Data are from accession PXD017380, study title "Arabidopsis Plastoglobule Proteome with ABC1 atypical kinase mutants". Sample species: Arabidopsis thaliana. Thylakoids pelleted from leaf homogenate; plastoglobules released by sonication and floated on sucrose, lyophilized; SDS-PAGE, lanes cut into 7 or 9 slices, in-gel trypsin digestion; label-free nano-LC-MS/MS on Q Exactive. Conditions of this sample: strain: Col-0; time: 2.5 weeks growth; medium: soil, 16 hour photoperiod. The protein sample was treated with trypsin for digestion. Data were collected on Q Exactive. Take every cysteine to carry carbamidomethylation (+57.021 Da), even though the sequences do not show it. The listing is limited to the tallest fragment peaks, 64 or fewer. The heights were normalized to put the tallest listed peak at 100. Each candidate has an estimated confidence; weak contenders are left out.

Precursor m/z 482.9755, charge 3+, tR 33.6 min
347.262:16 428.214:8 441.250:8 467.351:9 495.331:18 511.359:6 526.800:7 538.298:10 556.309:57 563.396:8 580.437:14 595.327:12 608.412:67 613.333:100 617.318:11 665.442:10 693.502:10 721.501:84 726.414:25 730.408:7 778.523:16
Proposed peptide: IPKGVLLIGPPGTGK, 90%
PTMs: none
Molecular formula: C68H119N17O17
Calculated monoisotopic mass: 1445.8970 Da
Error: +5.3 ppm
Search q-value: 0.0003
Observed mass: 1445.905 Da
What each peak is:
347.262 16 ?
428.214 8 ?
441.250 8 y5-H2O
467.351 9 ?
495.331 18 b5
511.359 6 ?
526.800 7 ?
538.298 10 y6-H2O
556.309 57 y6
563.396 8 ?
580.437 14 ?
595.327 12 y7-H2O
608.412 67 b6
613.333 100 y7
617.318 11 ?
665.442 10 ?
693.502 10 a7
721.501 84 b7
726.414 25 y8
730.408 7 ?
778.523 16 ?